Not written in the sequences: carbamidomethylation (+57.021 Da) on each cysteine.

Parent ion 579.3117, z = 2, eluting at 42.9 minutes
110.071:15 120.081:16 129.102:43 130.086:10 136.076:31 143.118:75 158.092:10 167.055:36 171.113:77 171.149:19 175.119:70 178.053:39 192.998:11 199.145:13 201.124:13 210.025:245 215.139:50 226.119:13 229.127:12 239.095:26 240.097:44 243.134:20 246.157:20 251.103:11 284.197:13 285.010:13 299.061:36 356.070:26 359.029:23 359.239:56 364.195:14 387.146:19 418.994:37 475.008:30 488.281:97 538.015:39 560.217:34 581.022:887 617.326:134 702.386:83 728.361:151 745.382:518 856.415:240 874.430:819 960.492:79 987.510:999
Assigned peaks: 175.119 is y1 +R, 246.157 is y2 +A, 359.239 is y3 +I, 488.281 is y4 +E, 617.326 is y5 +E, 745.382 is y6 +Q, 874.430 is y7 +E, 987.510 is y8 +L, 171.113 is b2 +AV, 284.197 is b3 +L, 158.092 is y1-NH3, 229.127 is y2-NH3, 728.361 is y6-NH3, 364.195 is y6-H2O^2, 856.415 is y7-H2O, 143.118 is a2, 215.139 is internal LE-CO, 243.134 is internal LE
Putative peptide: AVLEQEEIAR
P(correct): 99%
Chemical formula: C49H84N14O18; Theoretical neutral mass: 1156.6088 Da; Error: +0.0 ppm; Share of listed intensity explained: 64%; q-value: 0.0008; Protein's organism: Chlamydomonas reinhardtii; Measured neutral mass: 1156.609 Da; Cleavage: one end was not made by the enzyme; Residues the ladder does not order: A1-V2

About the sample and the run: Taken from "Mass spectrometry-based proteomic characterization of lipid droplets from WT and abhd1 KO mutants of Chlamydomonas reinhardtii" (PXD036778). The sample is from Chlamydomonas reinhardtii. The digesting enzyme was trypsin. MS used: Q Exactive HF.